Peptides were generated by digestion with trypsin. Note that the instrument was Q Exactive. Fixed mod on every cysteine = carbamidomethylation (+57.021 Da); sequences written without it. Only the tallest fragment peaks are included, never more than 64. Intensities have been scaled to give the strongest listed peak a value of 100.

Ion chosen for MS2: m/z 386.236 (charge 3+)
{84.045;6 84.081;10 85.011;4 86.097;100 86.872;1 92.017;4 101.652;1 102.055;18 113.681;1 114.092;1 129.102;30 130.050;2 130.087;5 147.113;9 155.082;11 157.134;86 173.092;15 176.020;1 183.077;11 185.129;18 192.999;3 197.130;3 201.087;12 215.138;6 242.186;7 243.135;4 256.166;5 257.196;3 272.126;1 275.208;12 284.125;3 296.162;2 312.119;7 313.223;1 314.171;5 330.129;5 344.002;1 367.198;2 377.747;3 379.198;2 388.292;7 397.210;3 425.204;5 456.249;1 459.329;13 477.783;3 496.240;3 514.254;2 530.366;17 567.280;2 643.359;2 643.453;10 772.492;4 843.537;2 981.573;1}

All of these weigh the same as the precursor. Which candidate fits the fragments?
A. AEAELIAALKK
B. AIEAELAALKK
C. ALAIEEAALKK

Choose B, AIEAELAALKK.

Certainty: 0.99
Assignments:
84.045	immonium E-H2O
84.081	immonium K-NH3
86.097	immonium L/I
102.055	immonium E
129.102	y1-H2O
130.087	y1-NH3
147.113	y1
157.134	a2
173.092	int. EA-CO
183.077	int. EA-H2O
185.129	b2
201.087	int. EA
215.138	int. IE-CO
242.186	int. LK
243.135	int. IE
256.166	int. LAA
257.196	y2-H2O
275.208	y2
296.162	b3-H2O
312.119	int. EAE-H2O
313.223	int. ALK
314.171	b3
330.129	int. EAE
367.198	b4-H2O
377.747	y7-H2O²⁺
388.292	y3
459.329	y4
477.783	y9-H2O²⁺
496.240	b5-H2O
514.254	b5
530.366	y5
643.453	y6
772.492	y7
843.537	y8